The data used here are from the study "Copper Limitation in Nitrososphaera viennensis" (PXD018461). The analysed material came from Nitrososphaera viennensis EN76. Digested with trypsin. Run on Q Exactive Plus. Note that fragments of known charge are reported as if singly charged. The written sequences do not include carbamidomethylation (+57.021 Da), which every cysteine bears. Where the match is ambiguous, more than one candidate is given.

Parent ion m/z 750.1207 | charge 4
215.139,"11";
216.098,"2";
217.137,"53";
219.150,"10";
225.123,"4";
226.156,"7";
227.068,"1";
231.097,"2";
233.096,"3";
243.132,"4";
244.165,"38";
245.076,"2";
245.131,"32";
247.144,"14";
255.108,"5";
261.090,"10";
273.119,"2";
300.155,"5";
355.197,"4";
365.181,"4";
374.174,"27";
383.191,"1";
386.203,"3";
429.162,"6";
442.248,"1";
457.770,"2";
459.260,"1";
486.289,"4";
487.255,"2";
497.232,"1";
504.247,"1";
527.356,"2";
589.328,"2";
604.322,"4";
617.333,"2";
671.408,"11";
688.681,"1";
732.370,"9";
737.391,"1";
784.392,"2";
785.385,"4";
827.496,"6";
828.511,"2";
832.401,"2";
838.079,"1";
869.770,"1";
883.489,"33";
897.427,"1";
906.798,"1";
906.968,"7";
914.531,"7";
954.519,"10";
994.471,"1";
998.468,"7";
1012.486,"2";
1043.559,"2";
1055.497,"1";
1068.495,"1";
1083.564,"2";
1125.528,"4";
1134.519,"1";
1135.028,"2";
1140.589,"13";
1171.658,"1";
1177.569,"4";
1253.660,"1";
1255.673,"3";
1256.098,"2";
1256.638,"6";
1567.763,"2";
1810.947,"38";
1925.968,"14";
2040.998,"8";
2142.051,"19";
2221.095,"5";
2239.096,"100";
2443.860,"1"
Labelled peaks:
y2: 244.17
y4: 486.29
y6: 671.41
y8: 827.50
y9: 914.53
y9^2+: 457.77
y10: 1043.56
y16: 1810.95
y16^3+: 604.32
y17: 1925.97
y18: 2041.00
y19: 2142.05
y20: 2239.10
y23^2+: 1256.10
b2: 245.13
b3: 374.17
b4: 487.26
y2-H2O: 226.16
y3-H2O: 355.20
y18-NH3^2+: 1012.49
y20-H2O: 2221.10
a2: 217.14
a4: 459.26
int(EL-CO): 215.14
int(TN): 216.10
int(EL-H2O): 225.12
int(ME-CO): 233.10
int(EL): 243.13
int(GTN-H2O): 255.11
int(ME): 261.09
int(GTN): 273.12
int(ELG): 300.16
int(LGTN): 386.20
int(PTDD): 429.16
Match: LMELGTNPTDDPARWEQESGVGKLEPK (almost certain)
Modified residues: none
Elemental formula: C129H205N35O45S
Calculated mass: 2996.4550 Da
Mass error: -0.4 ppm
Bonds covered: 14 of 26
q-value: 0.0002
Protein match: Putative ferritin, Dps family protein (dps5, A0A060HW00)
Protein positions: 70-96
Protein's organism: Nitrososphaera viennensis
Measured neutral mass: 2996.454 Da